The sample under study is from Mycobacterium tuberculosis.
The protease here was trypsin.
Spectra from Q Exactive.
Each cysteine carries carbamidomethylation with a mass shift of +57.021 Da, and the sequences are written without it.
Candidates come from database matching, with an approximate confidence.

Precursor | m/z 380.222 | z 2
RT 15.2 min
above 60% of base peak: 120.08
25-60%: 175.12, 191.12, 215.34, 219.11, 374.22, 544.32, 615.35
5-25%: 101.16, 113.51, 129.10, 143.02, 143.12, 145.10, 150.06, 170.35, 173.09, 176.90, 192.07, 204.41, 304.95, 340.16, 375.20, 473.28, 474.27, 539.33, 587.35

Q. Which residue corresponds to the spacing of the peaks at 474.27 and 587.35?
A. That is a gap of 113.08, so it matches leucine or isoleucine (L/I) (residue mass 113.08).

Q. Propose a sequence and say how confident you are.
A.
1. TALVAER, highly likely

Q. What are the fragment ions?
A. 175.12: y1, 375.20: y3, 474.27: y4, 587.35: y5, 173.09: b2, 145.10: a2

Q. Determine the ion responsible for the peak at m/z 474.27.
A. The ion observed at m/z 474.27 is y4. It represents the last 4 residues (VAER), charge 1+.